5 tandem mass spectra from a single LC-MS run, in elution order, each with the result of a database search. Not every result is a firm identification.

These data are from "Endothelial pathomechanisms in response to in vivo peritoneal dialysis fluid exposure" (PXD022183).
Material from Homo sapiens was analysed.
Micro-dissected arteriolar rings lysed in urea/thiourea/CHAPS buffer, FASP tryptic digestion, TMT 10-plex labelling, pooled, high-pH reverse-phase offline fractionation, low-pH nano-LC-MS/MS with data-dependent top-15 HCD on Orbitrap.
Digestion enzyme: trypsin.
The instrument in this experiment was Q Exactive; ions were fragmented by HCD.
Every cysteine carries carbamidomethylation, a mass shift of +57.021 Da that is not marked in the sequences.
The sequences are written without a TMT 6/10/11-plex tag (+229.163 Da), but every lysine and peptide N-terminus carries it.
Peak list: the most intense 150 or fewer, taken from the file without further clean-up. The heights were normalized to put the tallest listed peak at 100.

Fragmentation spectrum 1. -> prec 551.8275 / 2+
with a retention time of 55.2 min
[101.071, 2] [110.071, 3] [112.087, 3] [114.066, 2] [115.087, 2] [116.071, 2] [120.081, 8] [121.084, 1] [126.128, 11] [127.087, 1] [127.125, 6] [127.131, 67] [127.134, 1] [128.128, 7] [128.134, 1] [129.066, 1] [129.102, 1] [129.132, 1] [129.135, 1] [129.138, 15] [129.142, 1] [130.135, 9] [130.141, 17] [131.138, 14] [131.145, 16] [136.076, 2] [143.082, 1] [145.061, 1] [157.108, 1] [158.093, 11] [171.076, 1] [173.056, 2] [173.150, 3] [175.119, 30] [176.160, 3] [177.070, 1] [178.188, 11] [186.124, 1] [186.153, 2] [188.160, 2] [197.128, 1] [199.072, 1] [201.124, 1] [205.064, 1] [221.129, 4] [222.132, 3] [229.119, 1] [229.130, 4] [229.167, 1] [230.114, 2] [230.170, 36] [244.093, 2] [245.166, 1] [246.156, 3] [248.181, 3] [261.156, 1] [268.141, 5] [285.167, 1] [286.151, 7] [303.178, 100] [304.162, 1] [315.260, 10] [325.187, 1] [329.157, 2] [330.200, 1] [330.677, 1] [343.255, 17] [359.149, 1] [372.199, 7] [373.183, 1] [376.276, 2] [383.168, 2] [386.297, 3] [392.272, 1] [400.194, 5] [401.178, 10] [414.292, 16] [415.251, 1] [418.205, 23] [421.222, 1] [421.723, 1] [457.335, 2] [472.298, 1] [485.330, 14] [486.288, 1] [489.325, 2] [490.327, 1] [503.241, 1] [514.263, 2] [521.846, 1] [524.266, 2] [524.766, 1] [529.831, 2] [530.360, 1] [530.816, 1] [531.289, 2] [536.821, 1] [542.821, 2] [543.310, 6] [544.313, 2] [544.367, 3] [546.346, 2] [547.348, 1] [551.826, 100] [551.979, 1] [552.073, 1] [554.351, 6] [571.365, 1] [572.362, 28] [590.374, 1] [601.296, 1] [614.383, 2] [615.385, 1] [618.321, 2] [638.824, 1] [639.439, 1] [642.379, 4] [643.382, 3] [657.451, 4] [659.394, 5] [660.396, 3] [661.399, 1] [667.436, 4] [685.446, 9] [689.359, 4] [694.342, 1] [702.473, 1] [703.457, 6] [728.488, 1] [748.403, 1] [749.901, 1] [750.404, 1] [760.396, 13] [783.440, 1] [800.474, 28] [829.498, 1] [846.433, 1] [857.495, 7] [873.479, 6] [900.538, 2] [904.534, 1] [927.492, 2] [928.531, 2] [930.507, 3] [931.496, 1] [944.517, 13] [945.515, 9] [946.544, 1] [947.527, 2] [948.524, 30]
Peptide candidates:
1) LAASLDGAR [very high, 99%]
Assigned peaks: 551.83 prec++; 303.18 y3; 127.13 tag reporter; 230.17 cleaved tag; 175.12 y1; 572.36 b4; 800.47 b6; 418.21 y4; 343.26 b1; 130.14 tag reporter; 131.15 tag reporter; 414.29 b2; 129.14 tag reporter; 485.33 b3; 131.14 tag reporter; 760.40 y8; 158.09 y1-NH3; 126.13 tag reporter; 315.26 a1; 401.18 y4-NH3; 130.14 tag reporter; 685.45 b5; 857.50 b7; 286.15 y3-NH3; 128.13 tag reporter; 554.35 b4-H2O; 127.13 tag reporter; 543.31 prec-NH3++; 400.19 y4-H2O; 689.36 y7; 229.13 y2-NH3; 667.44 b5-H2O; 657.45 a5; 544.37 a4; 386.30 a2; 246.16 y2; 112.09 imm(R-NH3); 457.34 a3; 618.32 y6; 542.82 prec-H2O++; 115.09 internal-AA-CO; 230.11 internal-AAS; 244.09 internal-DGA; 531.29 y5; 900.54 a8; 101.07 internal-GA-CO; 514.26 y5-NH3; 173.06 internal-DG; 928.53 b8; 143.08 internal-AA; 829.50 a7; 129.13 tag reporter; 129.07 internal-GA; 229.12 internal-LD; 157.11 y1-H2O; 285.17 y3-H2O; 128.13 tag reporter; 127.13 tag reporter; 601.30 y6-NH3; 201.12 internal-SL; 129.14 tag reporter; 129.14 tag reporter; 145.06 internal-DG-CO

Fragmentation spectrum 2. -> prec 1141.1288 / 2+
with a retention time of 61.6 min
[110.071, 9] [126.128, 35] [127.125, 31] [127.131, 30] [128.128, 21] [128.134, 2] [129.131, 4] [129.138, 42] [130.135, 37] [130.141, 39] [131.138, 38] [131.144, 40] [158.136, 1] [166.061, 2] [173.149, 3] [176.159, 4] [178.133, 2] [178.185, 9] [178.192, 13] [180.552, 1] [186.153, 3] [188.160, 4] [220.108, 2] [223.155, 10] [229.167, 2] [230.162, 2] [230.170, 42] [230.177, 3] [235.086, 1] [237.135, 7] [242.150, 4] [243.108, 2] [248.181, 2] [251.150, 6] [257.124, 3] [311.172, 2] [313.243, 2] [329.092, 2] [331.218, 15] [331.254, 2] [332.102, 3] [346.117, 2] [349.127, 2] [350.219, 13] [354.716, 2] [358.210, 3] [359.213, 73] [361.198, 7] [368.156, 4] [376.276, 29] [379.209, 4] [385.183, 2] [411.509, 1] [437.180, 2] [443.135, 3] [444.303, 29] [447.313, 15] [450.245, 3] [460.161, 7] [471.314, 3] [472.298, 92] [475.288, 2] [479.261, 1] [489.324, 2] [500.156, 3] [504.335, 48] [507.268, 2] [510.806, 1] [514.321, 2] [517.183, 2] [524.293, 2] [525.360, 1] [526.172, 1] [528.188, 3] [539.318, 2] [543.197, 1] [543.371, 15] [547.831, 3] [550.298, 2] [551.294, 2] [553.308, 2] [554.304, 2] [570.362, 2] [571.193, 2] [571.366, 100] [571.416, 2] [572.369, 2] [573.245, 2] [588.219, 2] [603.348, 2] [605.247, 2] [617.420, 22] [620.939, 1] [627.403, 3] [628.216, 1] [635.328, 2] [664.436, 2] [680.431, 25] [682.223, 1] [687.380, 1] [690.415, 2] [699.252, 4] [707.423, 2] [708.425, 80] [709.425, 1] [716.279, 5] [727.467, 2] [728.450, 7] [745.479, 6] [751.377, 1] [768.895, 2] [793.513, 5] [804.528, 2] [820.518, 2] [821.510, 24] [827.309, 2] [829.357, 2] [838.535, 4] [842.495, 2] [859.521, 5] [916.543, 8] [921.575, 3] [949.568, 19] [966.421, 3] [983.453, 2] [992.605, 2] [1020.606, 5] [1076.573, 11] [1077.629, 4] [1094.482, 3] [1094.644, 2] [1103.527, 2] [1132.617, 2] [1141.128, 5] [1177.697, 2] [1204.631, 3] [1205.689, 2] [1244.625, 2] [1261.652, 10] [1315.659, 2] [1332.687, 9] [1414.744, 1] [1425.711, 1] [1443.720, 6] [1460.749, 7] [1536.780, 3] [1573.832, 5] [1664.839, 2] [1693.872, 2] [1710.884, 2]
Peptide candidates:
1) EIVHIQAGQCGNQIGAK [low, 50%]
2) EIVHLQAGQCGNQIGAK [low, 50%]
Assigned peaks, taking the likeliest candidate: 571.37 b3; 472.30 b2; 708.43 b4; 359.21 b1; 504.34 y3; 129.14 tag reporter; 230.17 cleaved tag; 131.14 tag reporter; 130.14 tag reporter; 131.14 tag reporter; 130.14 tag reporter; 126.13 tag reporter; 127.13 tag reporter; 127.13 tag reporter; 376.28 y1; 444.30 a2; 680.43 a4; 821.51 b5; 617.42 y4; 128.13 tag reporter; 949.57 b6; 331.22 a1; 543.37 a3; 447.31 y2; 350.22 internal-IVH; 1076.57 y8; 1261.65 y10; 223.16 internal-HI-CO; 110.07 imm(H); 1332.69 y11; 916.54 y7; 237.14 internal-VH; 1460.75 y12; 460.16 internal-QCGN; 728.45 y5-NH3; 1443.72 y12-NH3; 745.48 y5; 251.15 internal-HI; 793.51 a5; 1141.13 prec++; 859.52 y6; 1573.83 y13; 1020.61 b7; 129.13 tag reporter; 379.21 internal-HIQ; 1077.63 b8; 242.15 internal-IQ; 450.25 internal-HIQA; 257.12 internal-QAG; 1204.63 y9; 921.58 a6; 1536.78 b12; 332.10 internal-CGN; 768.90 b12++; 842.50 y6-NH3; 1244.63 y10-NH3; 1315.66 y11-NH3; 385.18 internal-QAGQ; 1205.69 b9; 572.37 b3 isotope; 346.12 internal-GQC; 603.35 b9++; 243.11 internal-NQ; 1664.84 b13; 128.13 tag reporter; 1177.70 a9; 539.32 b8++; 1693.87 y14-NH3; 992.61 a7; 1132.62 prec-NH3++; 690.42 b4-H2O; 1710.88 y14; 709.43 b4 isotope

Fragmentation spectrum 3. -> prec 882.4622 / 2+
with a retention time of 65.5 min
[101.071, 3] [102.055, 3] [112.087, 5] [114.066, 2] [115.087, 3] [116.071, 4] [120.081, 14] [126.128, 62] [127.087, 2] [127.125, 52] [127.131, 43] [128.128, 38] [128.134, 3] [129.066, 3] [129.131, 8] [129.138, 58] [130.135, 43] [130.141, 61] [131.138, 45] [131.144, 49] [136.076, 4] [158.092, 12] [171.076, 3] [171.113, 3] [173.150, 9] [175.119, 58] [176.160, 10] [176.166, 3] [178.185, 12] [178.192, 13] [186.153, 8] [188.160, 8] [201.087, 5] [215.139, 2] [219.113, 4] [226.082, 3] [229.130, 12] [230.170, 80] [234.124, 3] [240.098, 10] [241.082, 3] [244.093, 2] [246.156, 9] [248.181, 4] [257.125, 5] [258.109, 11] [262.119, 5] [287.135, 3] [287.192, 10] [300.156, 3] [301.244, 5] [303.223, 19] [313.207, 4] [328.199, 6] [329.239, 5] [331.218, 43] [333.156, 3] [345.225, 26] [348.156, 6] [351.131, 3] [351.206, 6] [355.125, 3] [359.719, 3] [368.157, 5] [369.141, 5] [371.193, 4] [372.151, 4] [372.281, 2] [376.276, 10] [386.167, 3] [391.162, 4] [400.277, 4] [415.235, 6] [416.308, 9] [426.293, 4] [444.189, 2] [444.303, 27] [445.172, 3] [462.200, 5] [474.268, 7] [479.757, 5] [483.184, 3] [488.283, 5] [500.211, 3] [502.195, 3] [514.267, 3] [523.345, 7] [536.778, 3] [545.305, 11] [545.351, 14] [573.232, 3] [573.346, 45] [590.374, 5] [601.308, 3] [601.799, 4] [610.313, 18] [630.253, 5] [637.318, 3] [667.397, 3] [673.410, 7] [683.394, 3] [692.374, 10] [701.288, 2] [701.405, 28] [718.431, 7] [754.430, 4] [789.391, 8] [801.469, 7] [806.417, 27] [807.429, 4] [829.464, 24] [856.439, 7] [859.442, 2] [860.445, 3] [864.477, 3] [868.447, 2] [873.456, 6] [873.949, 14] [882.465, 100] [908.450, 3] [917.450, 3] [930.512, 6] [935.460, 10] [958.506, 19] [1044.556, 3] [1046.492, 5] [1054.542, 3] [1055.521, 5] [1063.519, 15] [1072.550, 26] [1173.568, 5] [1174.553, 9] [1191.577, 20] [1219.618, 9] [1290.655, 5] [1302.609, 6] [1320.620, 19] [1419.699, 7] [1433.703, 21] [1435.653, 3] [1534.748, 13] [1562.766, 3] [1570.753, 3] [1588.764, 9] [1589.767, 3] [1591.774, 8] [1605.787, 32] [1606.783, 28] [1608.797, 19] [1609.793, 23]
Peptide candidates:
1) TLEQQENFAEVAR [very high, 99%]
Assigned peaks: 882.47 prec++; 230.17 cleaved tag; 126.13 tag reporter; 130.14 tag reporter; 129.14 tag reporter; 175.12 y1; 127.13 tag reporter; 131.14 tag reporter; 573.35 b3; 131.14 tag reporter; 127.13 tag reporter; 331.22 b1; 130.14 tag reporter; 128.13 tag reporter; 701.41 b4; 806.42 y7; 444.30 b2; 345.23 y3; 1072.55 b7; 829.46 b5; 1433.70 y12; 1191.58 y10; 958.51 b6; 1320.62 y11; 303.22 a1; 1063.52 y9; 120.08 imm(F); 545.35 a3; 873.95 prec-NH3++; 158.09 y1-NH3; 229.13 y2-NH3; 545.31 y5; 258.11 internal-EQ; 935.46 y8; 240.10 internal-EQ-H2O; 692.37 y6; 246.16 y2; 1219.62 b8; 1174.55 y10-NH3; 416.31 a2; 129.13 tag reporter; 789.39 y7-NH3; 1419.70 b10; 673.41 a4; 801.47 a5; 474.27 y4; 873.46 prec-H2O++; 328.20 y3-NH3; 930.51 a6; 348.16 internal-FAE; 1302.61 y11-H2O; 257.13 internal-QQ; 1055.52 b7-NH3; 1046.49 y9-NH3; 1290.66 b9; 201.09 internal-AE; 1173.57 y10-H2O; 112.09 imm(R-NH3); 262.12 internal-NF; 368.16 internal-EQQ-H2O; 462.20 internal-ENFA; 391.16 internal-ENF; 371.19 internal-LEQ; 426.29 b2-H2O; 219.11 internal-FA; 372.15 internal-QEN; 234.12 internal-NF-CO; 333.16 internal-NFA; 101.07 imm(Q); 226.08 internal-EN-H2O; 917.45 y8-H2O; 102.06 imm(E); 386.17 internal-EQQ; 300.16 internal-AEV; 500.21 internal-QQEN; 171.11 internal-VA; 1054.54 b7-H2O; 683.39 b4-H2O; 128.13 tag reporter; 1044.56 a7; 244.09 internal-EN

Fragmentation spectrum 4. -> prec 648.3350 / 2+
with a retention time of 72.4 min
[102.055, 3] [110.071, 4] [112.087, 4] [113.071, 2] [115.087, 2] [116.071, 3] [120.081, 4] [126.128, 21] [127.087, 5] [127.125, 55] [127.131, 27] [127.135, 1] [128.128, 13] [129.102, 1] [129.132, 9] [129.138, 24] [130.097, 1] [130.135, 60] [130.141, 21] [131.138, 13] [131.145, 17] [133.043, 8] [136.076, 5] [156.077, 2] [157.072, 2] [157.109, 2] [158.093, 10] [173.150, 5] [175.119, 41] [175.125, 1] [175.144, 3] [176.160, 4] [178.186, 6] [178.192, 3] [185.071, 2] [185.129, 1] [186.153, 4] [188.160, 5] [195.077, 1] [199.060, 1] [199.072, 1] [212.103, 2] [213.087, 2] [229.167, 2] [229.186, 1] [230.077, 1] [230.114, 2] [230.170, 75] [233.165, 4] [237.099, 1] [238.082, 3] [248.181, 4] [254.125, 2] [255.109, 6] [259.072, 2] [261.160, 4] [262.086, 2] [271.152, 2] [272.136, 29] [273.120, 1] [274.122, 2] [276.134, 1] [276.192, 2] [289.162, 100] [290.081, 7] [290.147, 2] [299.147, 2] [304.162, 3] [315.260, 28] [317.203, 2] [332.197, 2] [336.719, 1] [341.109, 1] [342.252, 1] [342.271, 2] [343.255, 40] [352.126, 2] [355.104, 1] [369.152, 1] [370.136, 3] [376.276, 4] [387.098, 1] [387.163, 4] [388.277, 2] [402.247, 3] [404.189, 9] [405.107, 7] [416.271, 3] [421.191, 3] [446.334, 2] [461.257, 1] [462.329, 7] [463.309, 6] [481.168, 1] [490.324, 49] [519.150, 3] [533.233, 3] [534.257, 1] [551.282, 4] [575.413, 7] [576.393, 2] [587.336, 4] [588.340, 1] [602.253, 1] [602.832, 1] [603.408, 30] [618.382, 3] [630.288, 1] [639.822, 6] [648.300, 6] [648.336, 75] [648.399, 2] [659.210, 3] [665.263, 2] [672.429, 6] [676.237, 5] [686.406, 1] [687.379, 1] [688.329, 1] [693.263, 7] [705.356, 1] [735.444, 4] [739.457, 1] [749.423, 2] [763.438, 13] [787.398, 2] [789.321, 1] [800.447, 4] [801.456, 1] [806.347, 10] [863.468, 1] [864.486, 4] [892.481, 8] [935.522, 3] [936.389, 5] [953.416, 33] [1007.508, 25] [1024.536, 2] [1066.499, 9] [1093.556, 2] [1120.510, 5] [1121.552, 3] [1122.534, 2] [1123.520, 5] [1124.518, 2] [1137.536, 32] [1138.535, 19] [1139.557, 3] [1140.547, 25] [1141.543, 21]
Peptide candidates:
1) IFQMNEER [high, 95%]
Assigned peaks: 648.34 prec++; 230.17 cleaved tag; 130.14 tag reporter; 127.13 tag reporter; 490.32 b2; 175.12 y1; 343.26 b1; 953.42 y7; 315.26 a1; 127.13 tag reporter; 129.14 tag reporter; 130.14 tag reporter; 126.13 tag reporter; 131.15 tag reporter; 128.13 tag reporter; 131.14 tag reporter; 806.35 y6; 158.09 y1-NH3; 129.13 tag reporter; 462.33 a2; 639.82 prec-NH3++; 936.39 y7-NH3; 112.09 imm(R-NH3); 120.08 imm(F); 1121.55 b7; 304.16 y2; 102.06 imm(E); 618.38 b3; 749.42 b4; 1093.56 a7; 157.11 y1-H2O; 789.32 y6-NH3; 863.47 b5; 127.14 tag reporter

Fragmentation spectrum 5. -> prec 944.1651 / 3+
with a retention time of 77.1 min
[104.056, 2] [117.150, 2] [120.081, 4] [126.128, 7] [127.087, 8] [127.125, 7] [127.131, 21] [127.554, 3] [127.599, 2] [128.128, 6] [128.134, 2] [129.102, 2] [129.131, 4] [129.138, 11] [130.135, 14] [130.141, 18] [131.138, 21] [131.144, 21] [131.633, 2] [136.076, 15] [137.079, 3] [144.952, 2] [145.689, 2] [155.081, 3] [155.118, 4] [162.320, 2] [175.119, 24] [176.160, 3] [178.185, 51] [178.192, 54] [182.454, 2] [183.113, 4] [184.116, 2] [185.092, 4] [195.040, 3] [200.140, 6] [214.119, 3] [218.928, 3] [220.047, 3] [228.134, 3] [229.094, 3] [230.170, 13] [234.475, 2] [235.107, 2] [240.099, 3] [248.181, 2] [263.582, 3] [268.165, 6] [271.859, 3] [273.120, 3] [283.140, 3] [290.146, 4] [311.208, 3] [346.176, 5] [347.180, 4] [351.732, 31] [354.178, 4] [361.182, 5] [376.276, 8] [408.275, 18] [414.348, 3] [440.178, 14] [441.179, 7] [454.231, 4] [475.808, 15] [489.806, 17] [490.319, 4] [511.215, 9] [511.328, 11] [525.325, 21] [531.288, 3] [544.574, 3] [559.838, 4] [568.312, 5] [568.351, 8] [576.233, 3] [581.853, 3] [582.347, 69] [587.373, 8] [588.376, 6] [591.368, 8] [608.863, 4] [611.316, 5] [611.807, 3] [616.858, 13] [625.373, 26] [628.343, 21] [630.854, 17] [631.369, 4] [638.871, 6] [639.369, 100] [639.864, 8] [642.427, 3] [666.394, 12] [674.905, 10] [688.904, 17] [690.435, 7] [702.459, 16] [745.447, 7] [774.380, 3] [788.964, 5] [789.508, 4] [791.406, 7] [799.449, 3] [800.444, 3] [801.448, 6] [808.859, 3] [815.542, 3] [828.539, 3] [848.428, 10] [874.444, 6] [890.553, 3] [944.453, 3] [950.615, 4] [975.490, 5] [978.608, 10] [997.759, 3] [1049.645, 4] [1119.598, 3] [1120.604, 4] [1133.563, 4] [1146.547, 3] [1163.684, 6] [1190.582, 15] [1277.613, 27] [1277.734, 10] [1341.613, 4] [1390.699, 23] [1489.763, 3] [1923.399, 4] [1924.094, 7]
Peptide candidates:
1) KDLYANNVLSGGTTM[Oxidation]YPGIADR [very high, 99%]
Assigned peaks: 639.37 b7++; 582.35 b6++; 351.73 b2++; 1277.61 y13-CH4SO; 175.12 y1; 1390.70 y14-CH4SO; 131.14 tag reporter; 131.14 tag reporter; 525.33 b5++; 127.13 tag reporter; 628.34 y6; 408.28 b3++; 130.14 tag reporter; 688.90 b8++; 489.81 b4++; 630.85 b7-NH3++; 702.46 b2; 136.08 imm(Y); 1190.58 y12-CH4SO; 130.14 tag reporter; 230.17 cleaved tag; 129.14 tag reporter; 1277.73 b7; 978.61 b4; 127.09 internal-PG-CO; 639.86 b7++ isotope; 745.45 b9++; 126.13 tag reporter; 791.41 y7; 127.13 tag reporter; 128.13 tag reporter; 268.17 internal-PGI; 874.44 y8-CH4SO; 1163.68 b6; 611.32 y6-NH3; 975.49 y9-CH4SO; 361.18 y3; 788.96 b10++; 454.23 internal-PGIAD; 290.15 y2; 1049.65 b5; 129.13 tag reporter; 950.62 a4; 1133.56 y11-CH4SO; 1341.61 y13; 815.54 b3; 155.08 internal-PG; 531.29 y5; 1489.76 y15-CH4SO; 137.08 imm(Y) isotope; 229.09 internal-NN; 774.38 y7-NH3; 214.12 internal-NV; 273.12 y2-NH3; 235.11 internal-YA; 128.13 tag reporter